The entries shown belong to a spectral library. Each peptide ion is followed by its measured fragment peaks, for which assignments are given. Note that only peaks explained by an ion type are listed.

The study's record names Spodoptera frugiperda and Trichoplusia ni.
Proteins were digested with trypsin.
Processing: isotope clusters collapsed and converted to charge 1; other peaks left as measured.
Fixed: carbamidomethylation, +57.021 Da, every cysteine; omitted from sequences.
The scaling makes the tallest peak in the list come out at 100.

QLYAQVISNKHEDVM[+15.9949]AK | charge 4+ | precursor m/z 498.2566
129.102 27 y1-H2O
136.076 71 Imm-Y
147.113 24 y1
200.103 15 int AQ
200.139 5 y2-H2O
201.124 5 y2-NH3
214.155 14 a2
242.151 6 b2
387.201 7 b3-H2O
388.188 6 b3-NH3
405.214 6 b3
423.196 6 y7^2
458.237 19 b4-H2O
464.255 7 y4
476.253 5 b4
487.246 14 y8^2
579.273 7 y5
586.301 32 b5-H2O
587.291 6 b5-NH3
604.309 14 b5
685.369 6 b6-H2O
693.862 25 y12^2
708.321 19 y6
757.889 5 y13^2
781.386 16 y7-CH4SO
793.403 6 y14^2
845.380 32 y7
866.431 12 y15-NH3^2
1110.555 27 y10-CH4SO
1174.556 100 y10
1223.641 24 y11-CH4SO
1287.634 83 y11
1497.738 22 y13-NH3
Conf.: 99%